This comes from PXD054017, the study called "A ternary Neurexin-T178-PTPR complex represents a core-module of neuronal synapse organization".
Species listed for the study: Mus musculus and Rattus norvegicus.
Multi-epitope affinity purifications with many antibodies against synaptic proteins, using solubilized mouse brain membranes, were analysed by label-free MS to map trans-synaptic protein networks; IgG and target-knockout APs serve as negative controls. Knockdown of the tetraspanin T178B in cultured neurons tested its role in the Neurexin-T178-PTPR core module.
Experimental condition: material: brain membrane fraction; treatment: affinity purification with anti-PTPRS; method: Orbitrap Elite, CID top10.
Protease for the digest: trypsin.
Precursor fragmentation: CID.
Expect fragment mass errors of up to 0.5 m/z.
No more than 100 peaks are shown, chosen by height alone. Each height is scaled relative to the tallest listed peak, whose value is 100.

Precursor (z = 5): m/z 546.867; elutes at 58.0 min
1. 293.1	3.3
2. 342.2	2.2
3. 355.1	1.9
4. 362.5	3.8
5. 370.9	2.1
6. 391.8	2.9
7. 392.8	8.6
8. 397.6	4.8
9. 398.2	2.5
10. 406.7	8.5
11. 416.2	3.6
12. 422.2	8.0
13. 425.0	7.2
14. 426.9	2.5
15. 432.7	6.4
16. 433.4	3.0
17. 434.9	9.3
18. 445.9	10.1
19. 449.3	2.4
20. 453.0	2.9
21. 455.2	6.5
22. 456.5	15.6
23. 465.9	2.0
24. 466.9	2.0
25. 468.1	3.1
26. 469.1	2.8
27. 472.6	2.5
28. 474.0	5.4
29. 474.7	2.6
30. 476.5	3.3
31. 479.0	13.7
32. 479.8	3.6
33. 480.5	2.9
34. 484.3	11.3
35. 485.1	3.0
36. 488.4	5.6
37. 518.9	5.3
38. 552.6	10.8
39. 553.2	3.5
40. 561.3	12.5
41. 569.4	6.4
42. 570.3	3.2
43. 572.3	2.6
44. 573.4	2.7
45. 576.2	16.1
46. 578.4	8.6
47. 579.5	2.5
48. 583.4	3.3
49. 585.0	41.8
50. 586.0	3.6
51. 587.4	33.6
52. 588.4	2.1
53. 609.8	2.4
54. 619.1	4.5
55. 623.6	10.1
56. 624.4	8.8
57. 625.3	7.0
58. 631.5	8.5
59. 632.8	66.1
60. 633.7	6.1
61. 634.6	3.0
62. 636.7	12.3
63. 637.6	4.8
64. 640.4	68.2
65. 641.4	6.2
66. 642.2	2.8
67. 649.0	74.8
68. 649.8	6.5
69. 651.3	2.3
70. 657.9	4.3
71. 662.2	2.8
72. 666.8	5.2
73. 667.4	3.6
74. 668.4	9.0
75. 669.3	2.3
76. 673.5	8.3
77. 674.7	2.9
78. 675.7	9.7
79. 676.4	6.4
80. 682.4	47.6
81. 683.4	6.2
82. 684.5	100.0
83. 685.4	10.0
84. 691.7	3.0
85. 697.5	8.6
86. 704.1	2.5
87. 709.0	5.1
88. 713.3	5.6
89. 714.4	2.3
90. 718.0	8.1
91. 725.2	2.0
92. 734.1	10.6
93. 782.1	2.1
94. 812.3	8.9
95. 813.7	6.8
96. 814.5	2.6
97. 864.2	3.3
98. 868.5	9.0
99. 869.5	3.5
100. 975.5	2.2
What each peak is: 569.4 (y5) | 682.4 (y6 +I) | 868.5 (y8 +GE) | 434.9 (y8²⁺) | 585.0 (y11²⁺ +NSV) | 649.0 (y12²⁺ +Q) | 684.5 (y13²⁺ +A) | 734.1 (y14²⁺ +V) | 713.3 (b6) | 812.3 (b7 +V) | 975.5 (b8 +Y) | 632.8 (b10²⁺ +EC[Carbamidomethyl]) | 718.0 (b12²⁺ +VA) | 406.7 (b7²⁺ or y7²⁺) | 673.5 (y18³⁺ or b11-H2O²⁺) | 570.3 (y5+i) | 683.4 (y6+i) | 714.4 (b6+i) | 869.5 (y8+i)
Best match: TPRDENVYEC[Carbamidomethyl]VAQNSVGEITIHAK
How sure: 0.99
Other contenders: none in contention
Chemical formula: C115H184N34O41S
Calculated monoisotopic mass: 2729.3079 Da
Explained intensity: 45%
Protein: Receptor-type tyrosine-protein phosphatase S (Ptprs, B0V2N1)
Organism: Mus musculus
Order not fixed by the main ion series: T1-N6, E9-C10, N14-V16, G17-E18, T20-K24